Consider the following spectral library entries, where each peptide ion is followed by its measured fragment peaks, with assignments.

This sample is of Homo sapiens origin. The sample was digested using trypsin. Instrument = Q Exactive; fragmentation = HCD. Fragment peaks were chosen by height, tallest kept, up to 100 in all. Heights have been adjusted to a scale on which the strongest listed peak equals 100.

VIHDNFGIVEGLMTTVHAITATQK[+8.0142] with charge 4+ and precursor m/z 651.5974
1) 101.072|6 "Q immonium"
2) 102.055|20 "E immonium"
3) 104.053|20 "M immonium"
4) 110.072|25 "H immonium"
5) 120.081|19 "F immonium"
6) 137.104|11
7) 137.117|19 "y1-H2O+"
8) 143.118|14 "int. GI-CO"
9) 155.127|19 "y1+"
10) 169.133|5
11) 171.113|8 "int. GI"
12) 185.092|4
13) 185.165|9 "a2+"
14) 187.072|12 "int. EG"
15) 199.181|5
16) 201.124|23 "int. TV"
17) 209.104|6 "int. HA"
18) 213.160|4 "b2+"
19) 217.137|5
20) 229.119|26 "int. VE"
21) 230.115|5 "int. TQ"
22) 233.096|6 "int. MT"
23) 248.148|6
24) 253.093|7 "int. HD"
25) 254.150|4
26) 265.176|9 "y2-H2O+"
27) 266.159|15 "y2-NH3+"
28) 283.186|8 "y2+"
29) 286.140|18 "int. VEG"
30) 300.156|15 "int. EGL"
31) 302.152|5 "int. GLM"
32) 316.133|5
33) 337.186|7
34) 349.684|7
35) 350.219|12 "b3+"
36) 367.136|6 "int. HDN"
37) 371.230|6
38) 378.195|7
39) 383.680|8 "b7-NH3++"
40) 384.234|12 "y3+"
41) 392.194|8 "b7++"
42) 399.227|5 "int. GIVE"
43) 403.202|5 "int. GLMT"
44) 434.739|5
45) 439.254|20 "y8++"
46) 448.737|4 "b8++"
47) 455.273|9 "y4+"
48) 465.245|9 "b4+"
49) 486.241|5
50) 488.786|7 "y9++"
51) 510.266|6
52) 514.220|4
53) 539.312|11 "y10++"
54) 556.318|21 "y5+"
55) 557.311|9
56) 571.224|11
57) 579.288|14 "b5+"
58) 589.834|31 "y11++"
59) 597.263|4
60) 623.353|5
61) 646.350|5 "y12-H2O++"
62) 646.845|5 "y12-NH3++"
63) 655.355|30 "y12++"
64) 667.281|5
65) 669.403|14 "y6+"
66) 670.394|7
67) 684.310|16
68) 698.365|5 "a6+"
69) 711.897|6 "y13++"
70) 712.284|6
71) 712.413|7
72) 722.405|4
73) 726.357|15 "b6+"
74) 731.403|7 "y14-H2O++"
75) 740.418|57
76) 740.907|41
77) 755.387|8 "a7+"
78) 766.353|13 "b7-NH3+"
79) 783.379|100 "b7+"
80) 787.411|4
81) 795.923|13 "y15-H2O++"
82) 796.425|19 "y15-H2O++ M+1"
83) 797.408|7
84) 804.931|28 "y15++"
85) 854.463|8 "y16++"
86) 854.966|11 "y16++ M+1"
87) 860.481|5 "y8-NH3+"
88) 868.470|20 "p+++"
89) 877.500|45 "y8+"
90) 879.464|10
91) 880.437|6
92) 896.464|87 "b8+"
93) 924.485|5
94) 940.453|4
95) 976.568|13 "y9+"
96) 995.533|13 "b9+"
97) 1077.615|15 "y10+"
98) 1178.662|16 "y11+"
99) 1181.601|9 "b11+"
100) 1309.694|9 "y12+"
Chance of being right: 99%

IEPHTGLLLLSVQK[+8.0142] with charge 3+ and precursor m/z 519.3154
1) 101.071|6 "Q immonium"
2) 102.056|3 "E immonium"
3) 107.968|2
4) 110.072|14 "H immonium"
5) 117.103|3
6) 120.081|21
7) 125.471|3
8) 129.103|6
9) 136.076|4
10) 137.104|5
11) 137.117|7 "y1-H2O+"
12) 147.113|4
13) 149.045|6
14) 155.128|9 "y1+"
15) 159.091|4
16) 166.061|7
17) 167.056|31
18) 173.129|5
19) 183.150|4
20) 187.108|6
21) 199.181|15
22) 201.124|5
23) 207.123|4
24) 214.363|3
25) 215.139|27 "a2+"
26) 223.064|5
27) 223.461|3
28) 227.175|6
29) 228.135|9
30) 233.166|4
31) 234.148|5
32) 235.120|29
33) 236.120|4
34) 239.094|10
35) 243.134|14 "b2+"
36) 246.298|3
37) 265.175|10 "y2-H2O+"
38) 266.160|15 "y2-NH3+"
39) 277.152|3
40) 281.052|8
41) 282.183|5
42) 283.185|15 "y2+"
43) 299.062|100
44) 300.808|3
45) 318.149|14
46) 333.214|5
47) 336.168|4 "int. PHT"
48) 344.976|18
49) 359.028|13
50) 360.704|6
51) 367.684|6
52) 382.255|5 "y3+"
53) 413.265|4
54) 415.038|24
55) 428.251|4 "int. LSVQ"
56) 469.286|30 "y4+"
57) 478.276|8
58) 481.248|5
59) 481.745|6
60) 506.271|6 "int. PHTGL"
61) 582.371|35 "y5+"
62) 599.872|6 "y11-H2O++"
63) 601.349|5
64) 608.883|5 "y11++"
65) 617.308|4 "b6-H2O+"
66) 619.353|11 "int. PHTGLL"
67) 635.295|8
68) 648.397|6 "y12-H2O++"
69) 657.394|4
70) 695.456|16 "y6+"
71) 712.909|5
72) 722.424|4
73) 732.440|6
74) 734.356|7
75) 748.399|19 "b7+"
76) 754.437|6
77) 808.537|6 "y7+"
78) 861.483|15 "b8+"
79) 1061.665|5
80) 1079.674|10
81) 1183.577|4
Chance of being right: 99%

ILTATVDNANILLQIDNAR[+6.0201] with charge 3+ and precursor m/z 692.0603
1) 101.071|10 "Q immonium"
2) 110.072|10
3) 120.081|26
4) 130.066|17
5) 136.076|20
6) 143.118|5
7) 149.026|5
8) 159.092|14
9) 159.113|17
10) 166.054|31
11) 167.021|5
12) 171.114|7
13) 173.093|5 "int. TA"
14) 173.129|9 "int. TV-CO"
15) 181.140|18 "y1+"
16) 183.113|6 "int. TV-H2O"
17) 185.166|6
18) 186.088|5 "int. NA"
19) 187.109|7
20) 187.145|19 "int. LT-CO"
21) 197.129|9 "int. LT-H2O"
22) 199.107|7
23) 199.181|89 "a2+"
24) 200.140|5 "int. NI-CO"
25) 201.124|9 "int. TV"
26) 211.145|9
27) 213.160|13
28) 215.140|52 "int. LT"
29) 227.103|19
30) 227.176|57 "b2+"
31) 228.136|7 "int. NI"
32) 242.151|15 "int. LQ"
33) 244.129|5
34) 252.176|6 "y2+"
35) 265.140|8
36) 267.101|33
37) 270.189|5
38) 299.173|6 "int. ANI"
39) 310.213|12 "b3-H2O+"
40) 314.175|7
41) 314.208|62
42) 326.242|5
43) 327.247|7
44) 328.223|10 "b3+"
45) 329.147|5 "int. VDN"
46) 337.152|5
47) 346.107|10
48) 352.693|13 "y6-H2O++"
49) 355.196|8
50) 366.220|41 "y3+"
51) 369.215|6
52) 390.166|16
53) 400.302|11
54) 409.282|8
55) 410.283|10
56) 424.302|5
57) 427.294|20
58) 428.296|37
59) 439.228|6
60) 441.311|5
61) 445.508|5
62) 453.174|5
63) 481.246|40 "y4+"
64) 482.240|8
65) 482.304|6 "b5-H2O+"
66) 497.703|5
67) 503.249|13
68) 514.386|5
69) 523.368|5
70) 524.374|5
71) 528.242|8
72) 531.781|5
73) 540.378|5
74) 541.378|7
75) 542.373|7
76) 581.363|8 "b6-H2O+"
77) 594.332|60 "y5+"
78) 651.363|5
79) 704.382|5 "y6-H2O+"
80) 705.356|16 "y6-NH3+"
81) 714.402|6 "b7+"
82) 722.391|100 "y6+"
83) 770.331|6
84) 804.416|7
85) 808.467|7
86) 829.427|6
87) 835.476|96 "y7+"
88) 872.957|5
89) 880.443|5
90) 881.470|8 "b9-H2O+"
91) 882.449|7 "b9-NH3+"
92) 883.415|8
93) 899.481|11 "b9+"
94) 900.437|7
95) 948.560|60 "y8+"
96) 995.513|13 "b10-H2O+"
97) 1013.533|24 "b10+"
98) 1061.623|15
99) 1126.610|12 "b11+"
100) 1175.679|9 "y10+"
Chance of being right: 99%